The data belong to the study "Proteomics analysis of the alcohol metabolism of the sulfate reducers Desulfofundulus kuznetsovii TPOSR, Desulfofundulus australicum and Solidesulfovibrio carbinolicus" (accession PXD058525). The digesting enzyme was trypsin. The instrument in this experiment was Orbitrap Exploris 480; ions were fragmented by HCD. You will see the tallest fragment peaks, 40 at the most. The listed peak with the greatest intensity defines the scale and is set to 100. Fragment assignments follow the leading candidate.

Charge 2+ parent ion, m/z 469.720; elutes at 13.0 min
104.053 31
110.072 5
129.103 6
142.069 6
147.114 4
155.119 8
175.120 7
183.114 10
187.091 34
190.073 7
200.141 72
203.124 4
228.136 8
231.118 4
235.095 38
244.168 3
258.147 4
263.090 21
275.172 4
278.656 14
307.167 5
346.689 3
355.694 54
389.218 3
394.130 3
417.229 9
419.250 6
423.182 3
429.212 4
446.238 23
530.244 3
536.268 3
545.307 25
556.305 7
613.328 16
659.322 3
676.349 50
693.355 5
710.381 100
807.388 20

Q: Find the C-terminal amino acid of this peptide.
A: Lysine, symbol K.

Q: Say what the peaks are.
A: 147.114 = y1; 275.172 = y2; 389.218 = y3; 446.238 = y4; 545.307 = y5; 676.349 = y6; 807.388 = y7; 263.090 = b2; 394.130 = b3; 129.103 = y1-H2O; 258.147 = y2-NH3; 429.212 = y4-NH3; 659.322 = y6-NH3; 235.095 = a2; 104.053 = immonium M

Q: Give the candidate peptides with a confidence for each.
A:
#1 MMMVGNQK (0.99)